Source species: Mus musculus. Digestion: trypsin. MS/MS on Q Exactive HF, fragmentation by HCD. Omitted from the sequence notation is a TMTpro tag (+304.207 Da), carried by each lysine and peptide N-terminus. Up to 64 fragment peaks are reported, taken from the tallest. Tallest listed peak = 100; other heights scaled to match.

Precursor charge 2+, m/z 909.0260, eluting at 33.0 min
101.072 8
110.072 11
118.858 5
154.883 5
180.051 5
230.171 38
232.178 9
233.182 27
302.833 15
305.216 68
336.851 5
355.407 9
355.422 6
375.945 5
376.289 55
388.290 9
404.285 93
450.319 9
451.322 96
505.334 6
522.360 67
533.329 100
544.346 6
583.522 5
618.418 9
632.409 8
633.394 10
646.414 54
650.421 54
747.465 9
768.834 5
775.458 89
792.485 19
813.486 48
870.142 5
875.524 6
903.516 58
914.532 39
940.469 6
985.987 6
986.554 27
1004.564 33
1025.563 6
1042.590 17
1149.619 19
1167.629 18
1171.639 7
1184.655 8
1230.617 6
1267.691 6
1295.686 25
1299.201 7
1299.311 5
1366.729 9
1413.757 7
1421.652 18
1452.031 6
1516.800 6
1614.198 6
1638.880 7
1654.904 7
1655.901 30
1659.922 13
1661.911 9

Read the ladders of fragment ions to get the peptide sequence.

With m/z 909.0260 and charge 2+, the precursor has a neutral mass of 1816.037 Da.

Start at 19.018 (water plus a proton) and follow the y series from the C-terminus:
y1 451.322: +432.304 = K(+304.21)
y2 522.360: +71.038 = A
y3 650.421: +128.061 = Q
y4 813.486: +163.065 = Y
y5 914.532: +101.046 = T
y6 1042.590: +128.058 = Q
y7 1171.639: +129.049 = E
y9 1413.757: +242.118 = perhaps E + L/I, or N + Q (order unknown)
Subtract the last y ion from the whole peptide (MH+): 403.29 = V with the terminal +304.21

b series read N-terminus first; origin at a proton (1.007):
b1 404.285: +403.278 = V with the terminal +304.21
b2 533.329: +129.044 = E
b3 646.414: +113.085 = L/I
b4 775.458: +129.044 = E
b5 903.516: +128.058 = Q
b6 1004.564: +101.048 = T
b7 1167.629: +163.065 = Y
b8 1295.686: +128.057 = Q
b9 1366.729: +71.043 = A
Subtract the last b ion from the whole peptide (MH+, less water): 432.31 = K(+304.21)

The match is VELEQTYQAK (calculated mass 1816.023 Da). Telling L from I takes more than these masses.

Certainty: 99%
Peak assignments:
imm(Q)	101.072
intact tag	305.216
a1	376.289
b1	404.285
y1	451.322
a2	505.334
y2	522.360
b2	533.329
a3	618.418
y3-H2O	632.409
y3-NH3	633.394
b3	646.414
y3	650.421
a4	747.465
b4	775.458
y4	813.486
a5	875.524
b5	903.516
y5	914.532
b6-H2O	986.554
b6	1004.564
y6-NH3	1025.563
y6	1042.590
b7-H2O	1149.619
b7	1167.629
y7	1171.639
y8-NH3	1267.691
b8	1295.686
b9	1366.729
y9	1413.757